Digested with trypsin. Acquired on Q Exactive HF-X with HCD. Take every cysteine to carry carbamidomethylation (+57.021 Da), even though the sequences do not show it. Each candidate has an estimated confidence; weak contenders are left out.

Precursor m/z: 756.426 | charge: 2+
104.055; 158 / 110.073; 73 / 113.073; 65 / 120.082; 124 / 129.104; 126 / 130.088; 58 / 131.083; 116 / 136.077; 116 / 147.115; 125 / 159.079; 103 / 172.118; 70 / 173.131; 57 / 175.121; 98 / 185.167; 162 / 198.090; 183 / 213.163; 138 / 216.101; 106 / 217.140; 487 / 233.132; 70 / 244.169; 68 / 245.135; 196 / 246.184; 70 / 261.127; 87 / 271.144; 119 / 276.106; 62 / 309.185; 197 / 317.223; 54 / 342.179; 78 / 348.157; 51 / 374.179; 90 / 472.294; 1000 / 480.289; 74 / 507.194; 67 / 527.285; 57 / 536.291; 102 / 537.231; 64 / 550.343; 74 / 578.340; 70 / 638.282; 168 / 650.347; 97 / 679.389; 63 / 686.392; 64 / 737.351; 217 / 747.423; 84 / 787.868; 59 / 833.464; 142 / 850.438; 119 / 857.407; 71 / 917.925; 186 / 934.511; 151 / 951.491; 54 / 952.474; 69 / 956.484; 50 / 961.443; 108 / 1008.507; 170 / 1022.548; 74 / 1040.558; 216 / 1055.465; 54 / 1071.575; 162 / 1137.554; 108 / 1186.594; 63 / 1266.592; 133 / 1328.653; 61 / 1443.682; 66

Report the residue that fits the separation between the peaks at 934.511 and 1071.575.
The interval measures 137.064 and matches histidine (H), residue mass 137.059.

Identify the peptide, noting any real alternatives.
VILDHTFVDPSLR, 0.99

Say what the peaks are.
472.294 y4
1040.558 b9
185.167 a2
1071.575 y9
934.511 y8
833.464 y7
213.163 b2
120.082 imm(F)
536.291 y9++
175.121 y1
650.347 y11++
747.423 prec-H2O++
1022.548 b9-H2O
550.343 a5
110.073 imm(H)
578.340 b5
686.392 y6
679.389 b6
1186.594 y10
527.285 y9-H2O++
Probably mixed in: MIEEGTIVTAMCR/2 at m/z 755.86, with b2 245.135, b3 374.179, y4 537.231, y5 638.282, y6 737.351, y7 850.438, y8 951.491, y9 1008.507, y10 1137.554, y11 1266.592